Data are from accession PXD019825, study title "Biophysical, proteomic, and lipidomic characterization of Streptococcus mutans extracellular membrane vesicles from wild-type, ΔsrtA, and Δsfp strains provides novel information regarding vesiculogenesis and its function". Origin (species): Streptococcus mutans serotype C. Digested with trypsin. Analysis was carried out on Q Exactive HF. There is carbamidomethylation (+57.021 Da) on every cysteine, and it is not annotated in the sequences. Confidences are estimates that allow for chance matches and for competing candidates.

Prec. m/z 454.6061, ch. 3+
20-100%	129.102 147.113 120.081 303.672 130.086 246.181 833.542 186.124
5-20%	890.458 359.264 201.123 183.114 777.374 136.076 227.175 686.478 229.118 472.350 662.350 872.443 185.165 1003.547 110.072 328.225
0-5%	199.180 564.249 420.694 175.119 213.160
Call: LDDGKFTLILVK
Probability correct: 99%
Molecular formula: C64H108N14O18
Calculated monoisotopic mass: 1360.7966 Da
Explained intensity: 82%
Cleavages seen: 8 of 11
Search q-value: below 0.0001
Protein's organism: Streptococcus mutans
Precursor neutral mass: 1360.796 Da
Residues whose order the peaks leave open: L1-D2, D3-K5
Annotated peaks: {"y1": 147.113, "y2": 246.181, "y3": 359.264, "y4": 472.350, "y6": 686.478, "y7": 833.542, "b2": 229.118, "b7": 777.374, "b8": 890.458, "b9": 1003.547, "y1-H2O": 129.102, "y1-NH3": 130.086, "b8-H2O": 872.443, "a2": 201.123, "int LV-CO": 185.165, "int GK": 186.124, "int LI-CO": 199.180, "int LV": 213.160, "int LI": 227.175, "int TLI": 328.225, "immonium F": 120.081}